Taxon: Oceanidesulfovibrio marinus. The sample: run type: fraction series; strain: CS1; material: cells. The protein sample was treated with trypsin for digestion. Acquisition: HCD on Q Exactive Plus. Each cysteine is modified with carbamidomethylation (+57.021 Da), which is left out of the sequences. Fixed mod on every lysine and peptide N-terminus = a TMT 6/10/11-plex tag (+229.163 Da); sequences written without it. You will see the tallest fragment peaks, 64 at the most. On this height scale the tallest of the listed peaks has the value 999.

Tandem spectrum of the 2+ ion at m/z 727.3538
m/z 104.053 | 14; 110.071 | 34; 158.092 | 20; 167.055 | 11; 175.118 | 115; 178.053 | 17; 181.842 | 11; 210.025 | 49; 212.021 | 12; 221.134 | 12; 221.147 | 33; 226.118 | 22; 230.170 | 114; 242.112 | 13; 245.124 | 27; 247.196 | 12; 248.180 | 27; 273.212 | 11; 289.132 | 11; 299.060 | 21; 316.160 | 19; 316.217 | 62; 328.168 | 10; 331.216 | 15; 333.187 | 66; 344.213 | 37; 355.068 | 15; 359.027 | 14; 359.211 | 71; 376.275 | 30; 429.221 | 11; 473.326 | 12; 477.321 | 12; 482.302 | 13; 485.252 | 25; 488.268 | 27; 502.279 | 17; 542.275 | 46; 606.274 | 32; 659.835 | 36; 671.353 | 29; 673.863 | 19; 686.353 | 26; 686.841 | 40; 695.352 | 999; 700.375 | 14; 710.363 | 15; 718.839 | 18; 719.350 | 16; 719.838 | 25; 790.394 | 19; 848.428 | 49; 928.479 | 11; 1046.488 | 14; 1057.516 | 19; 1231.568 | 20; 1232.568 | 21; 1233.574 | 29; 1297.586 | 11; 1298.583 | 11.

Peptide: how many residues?
Number of residues: 11.

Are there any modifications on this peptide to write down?
Yes, the peptide is modified: oxidation on M2.

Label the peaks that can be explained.
- 175.118: y(1) +R
- 333.187: y(3) +AS
- 848.428: y(8)
- 344.213: b(1) +N
- 606.274: b(3) +M[+15.9949]D
- 790.394: b(5) +AL
- 158.092: y(1)-NH3
- 245.124: y(2)-NH3
- 316.160: y(3)-NH3
- 1046.488: y(10)-CH4SO
- 542.275: b(3)-CH4SO
- 928.479: b(7)-CH4SO
- 1057.516: b(8)-CH4SO
- 316.217: a(1)
- 695.352: precursor-CH4SO++
- 718.839: precursor-NH3++
- 104.053: imm. M
- 230.170: whole tag

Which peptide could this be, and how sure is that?
NM[+15.9949]DALMAEASR
Confidence: confident
Next best: none close

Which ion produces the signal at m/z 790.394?
The signal at m/z 790.394 corresponds to b(5), namely the first 5 residues (NMDAL), charge 1+.

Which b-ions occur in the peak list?
b1, b3 and b5.

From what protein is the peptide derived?
DNA ligase (ligA, A0ABX6ND56), residues 549 to 559.

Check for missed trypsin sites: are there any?
Missed cleavages: none.